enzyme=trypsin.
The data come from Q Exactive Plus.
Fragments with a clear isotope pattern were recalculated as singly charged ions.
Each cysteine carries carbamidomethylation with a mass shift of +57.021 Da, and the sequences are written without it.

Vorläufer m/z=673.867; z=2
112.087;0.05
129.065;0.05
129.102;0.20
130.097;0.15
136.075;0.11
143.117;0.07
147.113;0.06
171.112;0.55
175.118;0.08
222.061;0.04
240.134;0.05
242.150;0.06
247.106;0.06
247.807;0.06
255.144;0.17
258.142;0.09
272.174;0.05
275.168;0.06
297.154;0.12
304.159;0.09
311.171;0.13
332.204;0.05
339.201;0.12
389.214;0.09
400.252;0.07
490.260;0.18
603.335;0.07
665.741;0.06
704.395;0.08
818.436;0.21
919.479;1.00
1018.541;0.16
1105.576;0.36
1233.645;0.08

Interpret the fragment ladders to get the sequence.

Since the precursor at m/z 673.867 has charge 2+, its neutral mass is 1345.719 Da.

y ladder, read from the C-terminal end, beginning with water plus a proton (19.018):
y1 147.113: +128.095 = K
y2 275.168: +128.055 = Q
y3 389.214: +114.046 = N
y4 490.260: +101.046 = T
y5 603.335: +113.075 = L/I
y6 704.395: +101.060 = T
y7 818.436: +114.041 = N
y8 919.479: +101.043 = T
y9 1018.541: +99.062 = V
y10 1105.576: +87.035 = S
y(n) 1233.645: +128.069 = a gap consistent with Q, or A + G
Spacing between the final y ion and MH+: 113.08 = L/I

b ions read from the N-terminal end; the starting point is a proton (1.007):
b2 171.112: +170.105 = a gap consistent with A + V, or G + L/I
b3 242.150: +71.038 = A

The complement of y 1233.645 lies 57.02 from b 171.112: G

IGASVTNTLTNQK is the matched peptide, and its calculated mass is 1345.720 Da. The ladders do not distinguish L from I.

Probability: 99%
Identified fragments: 129.065 int(GA); 129.102 y1-H2O+; 143.117 a2+; 147.113 y1+; 171.112 b2+; 242.150 b3+; 258.142 y2-NH3+; 275.168 y2+; 311.171 b4-H2O+; 389.214 y3+; 490.260 y4+; 603.335 y5+; 704.395 y6+; 818.436 y7+; 919.479 y8+; 1018.541 y9+; 1105.576 y10+; 1233.645 y12+